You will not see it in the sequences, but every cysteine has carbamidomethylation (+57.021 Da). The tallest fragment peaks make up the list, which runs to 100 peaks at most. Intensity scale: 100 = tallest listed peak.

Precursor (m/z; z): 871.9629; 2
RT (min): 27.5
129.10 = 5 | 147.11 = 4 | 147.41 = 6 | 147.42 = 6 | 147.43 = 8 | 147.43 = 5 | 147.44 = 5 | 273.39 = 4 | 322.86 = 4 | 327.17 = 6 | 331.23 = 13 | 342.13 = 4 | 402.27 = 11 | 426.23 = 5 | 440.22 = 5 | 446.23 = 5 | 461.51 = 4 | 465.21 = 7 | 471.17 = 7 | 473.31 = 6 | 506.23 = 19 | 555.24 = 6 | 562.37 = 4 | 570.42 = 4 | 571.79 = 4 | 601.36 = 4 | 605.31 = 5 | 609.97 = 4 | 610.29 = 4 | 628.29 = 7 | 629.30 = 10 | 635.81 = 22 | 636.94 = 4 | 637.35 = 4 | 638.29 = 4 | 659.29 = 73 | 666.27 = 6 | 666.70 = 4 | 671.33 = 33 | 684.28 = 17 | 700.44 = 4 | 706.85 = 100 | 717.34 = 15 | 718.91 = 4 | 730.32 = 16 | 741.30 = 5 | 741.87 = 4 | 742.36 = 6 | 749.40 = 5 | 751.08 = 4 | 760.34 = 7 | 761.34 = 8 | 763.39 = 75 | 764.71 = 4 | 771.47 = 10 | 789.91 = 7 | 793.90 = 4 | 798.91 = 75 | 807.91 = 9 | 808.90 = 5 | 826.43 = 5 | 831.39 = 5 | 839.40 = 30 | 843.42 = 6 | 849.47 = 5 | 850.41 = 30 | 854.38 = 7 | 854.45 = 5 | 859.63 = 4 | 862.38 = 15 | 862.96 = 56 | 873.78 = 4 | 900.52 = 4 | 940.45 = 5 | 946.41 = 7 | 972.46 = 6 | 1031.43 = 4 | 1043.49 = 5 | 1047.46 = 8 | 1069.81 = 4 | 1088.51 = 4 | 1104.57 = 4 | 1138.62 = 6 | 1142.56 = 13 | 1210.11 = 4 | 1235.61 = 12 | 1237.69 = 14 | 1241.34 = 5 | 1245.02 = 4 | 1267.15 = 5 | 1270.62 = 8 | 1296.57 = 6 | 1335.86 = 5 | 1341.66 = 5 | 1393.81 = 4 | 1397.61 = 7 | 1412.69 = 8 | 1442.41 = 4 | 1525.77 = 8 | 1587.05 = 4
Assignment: FRSDVHTEAVQAALAK
How sure: 0.99
Modifications: none; Formula: C76H123N23O24; Calculated mass: 1741.9111 Da; Error: +0.1 ppm; Bonds covered: 12 of 15; Observed mass: 1741.911 Da
Ions assigned: y1-H2O (129.10), y1 (147.11), y3 (331.23), y4 (402.27), y5 (473.31), b4 (506.23), b10^2 (571.79), y6 (601.36), b5 (605.31), b11^2 (635.81), b12^2 (671.33), y7 (700.44), b13^2 (706.85), b6 (742.36), b14^2 (763.39), y8 (771.47), b15-H2O^2 (789.91), b15^2 (798.91), b7 (843.42), p-H2O^2 (862.96), y9 (900.52), b9 (1043.49), y11 (1138.62), b10 (1142.56), y12 (1237.69), b11 (1270.62), b12 (1341.66), b13 (1412.69), b14 (1525.77)

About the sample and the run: Experimental condition: run type: standard. Fragmentation method: HCD. The sample consists of synthetic peptides.